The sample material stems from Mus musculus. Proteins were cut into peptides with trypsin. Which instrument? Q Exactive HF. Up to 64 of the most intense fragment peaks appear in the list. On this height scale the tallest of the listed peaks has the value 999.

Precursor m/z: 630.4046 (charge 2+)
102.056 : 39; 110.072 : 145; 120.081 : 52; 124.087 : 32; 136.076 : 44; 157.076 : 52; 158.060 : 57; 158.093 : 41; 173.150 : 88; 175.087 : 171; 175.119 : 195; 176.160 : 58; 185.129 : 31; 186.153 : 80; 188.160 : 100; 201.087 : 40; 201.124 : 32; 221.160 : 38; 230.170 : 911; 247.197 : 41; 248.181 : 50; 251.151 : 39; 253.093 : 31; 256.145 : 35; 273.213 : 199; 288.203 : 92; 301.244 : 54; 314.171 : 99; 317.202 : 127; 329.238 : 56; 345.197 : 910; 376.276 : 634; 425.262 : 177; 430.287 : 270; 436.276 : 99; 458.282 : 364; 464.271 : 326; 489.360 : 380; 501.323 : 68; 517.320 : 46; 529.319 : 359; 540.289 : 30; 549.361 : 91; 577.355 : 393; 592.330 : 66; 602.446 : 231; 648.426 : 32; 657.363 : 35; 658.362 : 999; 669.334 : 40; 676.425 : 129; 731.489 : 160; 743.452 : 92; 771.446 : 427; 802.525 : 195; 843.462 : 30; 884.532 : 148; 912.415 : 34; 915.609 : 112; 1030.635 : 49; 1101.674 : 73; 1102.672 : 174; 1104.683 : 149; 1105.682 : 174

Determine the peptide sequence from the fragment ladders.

The precursor is at m/z 630.4046, its charge is 2+, and its neutral mass is 1258.795 Da.

y fragments, read from the C-terminus, starting with one water and one proton (19.018):
y1 376.276: +357.258 = K(+229.16)
y2 489.360: +113.084 = L/I
y3 602.446: +113.086 = L/I
y4 731.489: +129.043 = E
y5 802.525: +71.036 = A
y6 915.609: +113.084 = L/I
How far from the last y ion to MH+? 344.19 = D with the terminal +229.16

b ions in order from the N-terminus, measured from a proton (1.007):
b1 345.197: +344.190 = D with the terminal +229.16
b2 458.282: +113.085 = L/I
b3 529.319: +71.037 = A
b4 658.362: +129.043 = E
b5 771.446: +113.084 = L/I
b6 884.532: +113.086 = L/I
MH+ minus water minus the last b ion: 357.26 = K(+229.16)

Spectrum assigned to (+229.16)-DIAEIIK(+229.16) (calc. 1258.790 Da). The masses do not tell L from I, so that choice is not read from the ladders.

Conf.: almost certain
Fragment matches: imm(E) = 102.056 | internal IA = 185.129 | internal AE = 201.087 | cleaved tag = 230.170 | internal IAE = 314.171 | a1 = 317.202 | b1 = 345.197 | y1 = 376.276 | a2 = 430.287 | b2 = 458.282 | y2 = 489.360 | a3 = 501.323 | b3 = 529.319 | y3 = 602.446 | b4 = 658.362 | y4 = 731.489 | a5 = 743.452 | b5 = 771.446 | y5 = 802.525 | b6 = 884.532 | y6 = 915.609